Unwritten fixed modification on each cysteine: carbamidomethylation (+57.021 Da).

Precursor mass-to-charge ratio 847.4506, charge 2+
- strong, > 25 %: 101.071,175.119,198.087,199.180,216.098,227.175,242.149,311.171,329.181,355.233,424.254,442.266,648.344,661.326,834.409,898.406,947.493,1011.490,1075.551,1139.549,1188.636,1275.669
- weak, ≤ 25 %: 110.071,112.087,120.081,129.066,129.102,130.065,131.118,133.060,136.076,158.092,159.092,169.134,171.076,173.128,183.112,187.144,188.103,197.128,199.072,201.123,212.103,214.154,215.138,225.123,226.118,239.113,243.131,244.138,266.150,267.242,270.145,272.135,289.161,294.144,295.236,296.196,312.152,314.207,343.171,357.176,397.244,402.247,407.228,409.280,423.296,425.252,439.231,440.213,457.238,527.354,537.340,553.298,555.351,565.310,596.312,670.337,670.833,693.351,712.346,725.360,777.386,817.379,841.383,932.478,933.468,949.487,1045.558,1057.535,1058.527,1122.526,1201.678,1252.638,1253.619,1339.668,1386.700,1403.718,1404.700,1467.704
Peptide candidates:
1) LLQSLQLGEM[Oxidation]YLNR (99%)
Mods: oxidation on M10
Theoretical neutral mass: 1692.8869 Da
Error: -0.1 ppm
Cleavages seen: 12 of 13
Species: Mus musculus
Cleavage: one end was not made by the enzyme
Labelled peaks: 101.071 [Imm-Q]; 112.087 [Imm-R-NH3]; 136.076 [Imm-Y]; 158.092 [y1-NH3]; 175.119 [y1]; 199.180 [a2]; 227.175 [b2]; 272.135 [y2-NH3]; 289.161 [y2]; 311.171 [internal-LQS-H2O]; 329.181 [internal-LQS]; 355.233 [b3]; 402.247 [y3]; 424.254 [b4-H2O]; 442.266 [b4]; 457.238 [internal-QSLQ]; 527.354 [a5]; 537.340 [b5-H2O]; 555.351 [b5]; 565.310 [y4]; 648.344 [y5-CH4SO]; 661.326 [y11-H2O++]; 670.337 [y11++]; 670.833 [y11++ 13C]; 712.346 [y5]; 725.360 [y12-H2O++]; 777.386 [y6-CH4SO]; 834.409 [y7-CH4SO]; 841.383 [y6]; 898.406 [y7]; 947.493 [y8-CH4SO]; 1011.490 [y8]; 1075.551 [y9-CH4SO]; 1122.526 [y9-NH3]; 1139.549 [y9]; 1188.636 [y10-CH4SO]; 1252.638 [y10]; 1275.669 [y11-CH4SO]; 1339.668 [y11]; 1403.718 [y12-CH4SO]

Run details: The sample under study is from Mus musculus. Digestion protease: trypsin. Acquisition details: instrument Q Exactive HF, fragmentation HCD.